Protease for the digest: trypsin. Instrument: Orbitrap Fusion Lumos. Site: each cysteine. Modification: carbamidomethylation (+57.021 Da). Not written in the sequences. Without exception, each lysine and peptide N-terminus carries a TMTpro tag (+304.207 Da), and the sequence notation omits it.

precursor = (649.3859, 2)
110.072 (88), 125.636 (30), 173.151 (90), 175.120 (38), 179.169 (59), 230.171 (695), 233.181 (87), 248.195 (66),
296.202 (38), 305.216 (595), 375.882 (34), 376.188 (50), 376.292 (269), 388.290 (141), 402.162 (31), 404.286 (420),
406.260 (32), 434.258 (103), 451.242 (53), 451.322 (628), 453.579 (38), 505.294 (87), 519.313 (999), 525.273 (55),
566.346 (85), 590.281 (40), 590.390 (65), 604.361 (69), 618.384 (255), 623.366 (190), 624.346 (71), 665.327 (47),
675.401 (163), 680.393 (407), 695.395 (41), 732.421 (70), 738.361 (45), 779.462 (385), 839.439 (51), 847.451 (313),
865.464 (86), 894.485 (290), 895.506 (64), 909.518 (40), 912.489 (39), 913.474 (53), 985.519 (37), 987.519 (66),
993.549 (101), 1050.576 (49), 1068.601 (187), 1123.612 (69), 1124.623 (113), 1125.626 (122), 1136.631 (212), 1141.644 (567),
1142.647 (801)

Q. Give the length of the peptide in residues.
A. Number of residues: 7.

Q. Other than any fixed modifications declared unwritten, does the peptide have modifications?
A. No, nothing to report.

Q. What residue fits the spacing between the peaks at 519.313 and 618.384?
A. The spacing comes out at 99.071. That corresponds to valine (V), residue mass 99.068.

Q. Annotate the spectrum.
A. y1 at 451.322 | y2 at 566.346 | y3 at 623.366 | y4 at 680.393 | y5 at 779.462 | y6 at 894.485 | b1 at 404.286 | b2 at 519.313 | b3 at 618.384 | b4 at 675.401 | b5 at 732.421 | b6 at 847.451 | a1 at 376.292 | a3 at 590.390 | whole tag at 305.216

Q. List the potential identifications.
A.
1. VDVGGDK - 99%

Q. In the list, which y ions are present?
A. y1, y2, y3, y4, y5 and y6.